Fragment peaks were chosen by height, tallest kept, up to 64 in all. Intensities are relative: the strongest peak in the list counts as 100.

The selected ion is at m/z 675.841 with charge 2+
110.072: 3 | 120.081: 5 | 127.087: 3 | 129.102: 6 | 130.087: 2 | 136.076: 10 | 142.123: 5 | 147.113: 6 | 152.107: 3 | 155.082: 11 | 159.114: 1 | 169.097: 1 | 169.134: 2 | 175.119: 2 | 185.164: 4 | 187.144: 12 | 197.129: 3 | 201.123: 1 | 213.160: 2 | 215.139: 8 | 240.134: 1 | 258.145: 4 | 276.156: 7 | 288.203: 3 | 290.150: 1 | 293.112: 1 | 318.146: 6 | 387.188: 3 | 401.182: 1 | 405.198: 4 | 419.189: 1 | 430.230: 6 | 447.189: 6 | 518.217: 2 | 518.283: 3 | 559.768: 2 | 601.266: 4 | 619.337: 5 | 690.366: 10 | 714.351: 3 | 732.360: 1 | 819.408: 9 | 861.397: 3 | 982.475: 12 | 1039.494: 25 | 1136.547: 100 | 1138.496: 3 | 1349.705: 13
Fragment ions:
* 147.113 = y1
* 276.156 = y2
* 405.198 = y3
* 518.283 = y4
* 690.366 = y6
* 819.408 = y7
* 982.475 = y8
* 1039.494 = y9
* 1136.547 = y10
* 215.139 = b2
* 732.360 = b7
* 129.102 = y1-18
* 130.087 = y1-17
* 258.145 = y2-18
* 387.188 = y3-18
* 559.768 = y10-18^2
* 197.129 = b2-18
* 714.351 = b7-18
* 187.144 = a2
* 127.087 = internal PG-28
* 155.082 = internal PG
* 293.112 = internal YE
* 318.146 = internal PGY
* 447.189 = internal PGYE
* 136.076 = imm Y
Ranked matches:
1. LTPGYEATIEEK (confidence 99%)
Chemical formula: C60H95N13O22; Cleavages seen: 10 of 11; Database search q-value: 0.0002; Species: Sordaria macrospora; Observed mass: 1349.667 Da; Order not shown by the fragments: L1-T2

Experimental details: The sample material stems from Sordaria macrospora. Mycelium grown 3 d in liquid BMM; anti-TagRFP-T immunoprecipitation on Protein G Dynabeads; SDS-PAGE, lanes cut into 4 pieces, tryptic in-gel digestion, C18 StageTips; nanoLC C18 94 min gradient, Q Exactive HF, top10 HCD DDA; MaxQuant LFQ. The sample: material: mycelium; medium: biomalt maize medium (BMM), liquid; time: 3 days growth; extract: anti-TagRFP-T pulldown, in-gel tryptic digest. The protease used was trypsin. For these measurements the instrument was Q Exactive HF. Processing: isotope clusters collapsed and converted to charge 1; other peaks left as measured.